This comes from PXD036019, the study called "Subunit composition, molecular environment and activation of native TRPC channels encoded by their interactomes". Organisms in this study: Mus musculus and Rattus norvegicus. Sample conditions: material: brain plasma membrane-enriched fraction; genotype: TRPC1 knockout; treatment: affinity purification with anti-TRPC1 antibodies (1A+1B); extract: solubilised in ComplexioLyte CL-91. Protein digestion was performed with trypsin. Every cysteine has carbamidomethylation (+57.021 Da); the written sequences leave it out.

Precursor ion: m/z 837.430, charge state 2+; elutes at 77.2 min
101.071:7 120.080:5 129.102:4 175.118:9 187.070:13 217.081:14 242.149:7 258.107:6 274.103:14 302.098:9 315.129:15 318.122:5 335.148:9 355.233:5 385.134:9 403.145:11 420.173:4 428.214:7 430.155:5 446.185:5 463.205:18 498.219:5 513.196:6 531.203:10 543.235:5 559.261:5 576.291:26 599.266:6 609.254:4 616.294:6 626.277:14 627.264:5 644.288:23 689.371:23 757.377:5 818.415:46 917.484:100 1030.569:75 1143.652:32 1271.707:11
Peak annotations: y1 +R (175.118); y2 +C (335.148); y3 +Q (463.205); y4 +L (576.291); y5 +I (689.371); y6 +E (818.415); y7 +V (917.484); y8 +I (1030.569); y9 +L (1143.652); y10 +Q (1271.707); b2 +TD (217.081); b3 +G (274.103); b4 +E (403.145); b5 +Q (531.203); b6 +L (644.288); b7 +I (757.377); y2-NH3 (318.122); y3-NH3 (446.185); y4-NH3 (559.261); b4-H2O (385.134); b5-H2O (513.196); b6-H2O (626.277); b6-NH3 (627.264); a6 (616.294); int(GE) (187.070); int(QL) (242.149); int(EQ) (258.107); int(DGE) (302.098); int(GEQ) (315.129); int(QLI) (355.233); int(GEQL) (428.214); int(DGEQ) (430.155); Q immonium (101.071)
Call: TDGEQLIVEILQCR
Match probability: 0.99
PTMs: only the fixed ones
Calculated monoisotopic mass: 1672.8454 Da
Matched intensity: 94%
Bond coverage: 12 of 13
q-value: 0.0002
Observed mass: 1672.845 Da
Order not shown by the fragments: T1-D2